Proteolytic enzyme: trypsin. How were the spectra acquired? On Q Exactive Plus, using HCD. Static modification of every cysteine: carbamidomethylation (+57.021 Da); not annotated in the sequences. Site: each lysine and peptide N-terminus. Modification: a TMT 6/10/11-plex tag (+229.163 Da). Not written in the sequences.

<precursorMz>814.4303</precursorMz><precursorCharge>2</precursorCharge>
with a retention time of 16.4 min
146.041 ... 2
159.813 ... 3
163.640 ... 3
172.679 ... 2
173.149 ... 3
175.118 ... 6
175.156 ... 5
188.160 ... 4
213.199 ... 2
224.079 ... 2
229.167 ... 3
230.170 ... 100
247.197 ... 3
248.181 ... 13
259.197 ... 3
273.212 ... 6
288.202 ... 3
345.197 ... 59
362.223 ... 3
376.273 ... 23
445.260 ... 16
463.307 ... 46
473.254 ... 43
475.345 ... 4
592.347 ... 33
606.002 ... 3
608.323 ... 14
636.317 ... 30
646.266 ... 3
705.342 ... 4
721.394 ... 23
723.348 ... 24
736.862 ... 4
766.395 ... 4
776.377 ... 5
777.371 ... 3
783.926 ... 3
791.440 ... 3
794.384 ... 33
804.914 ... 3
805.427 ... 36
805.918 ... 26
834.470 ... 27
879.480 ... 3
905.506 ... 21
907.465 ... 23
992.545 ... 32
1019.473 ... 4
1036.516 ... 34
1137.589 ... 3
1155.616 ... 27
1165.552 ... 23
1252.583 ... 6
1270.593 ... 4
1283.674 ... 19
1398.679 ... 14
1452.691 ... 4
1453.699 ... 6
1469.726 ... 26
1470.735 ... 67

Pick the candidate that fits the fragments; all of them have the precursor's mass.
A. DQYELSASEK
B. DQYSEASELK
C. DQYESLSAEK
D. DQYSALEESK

Option: D; peptide: DQYSALEESK.

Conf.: confident
Fragment annotation:
mz,ion
230.170,whole tag
345.197,b1
376.273,y1
445.260,a2
463.307,y2
473.254,b2
592.347,y3
608.323,a3
636.317,b3
705.342,b4-H2O
721.394,y4
723.348,b4
766.395,a5
776.377,b5-H2O
777.371,b5-NH3
794.384,b5
805.427,p-H2O^2
805.918,p-NH3^2
834.470,y5
905.506,y6
907.465,b6
992.545,y7
1019.473,b7-NH3
1036.516,b7
1137.589,y8-H2O
1155.616,y8
1165.552,b8
1252.583,b9
1283.674,y9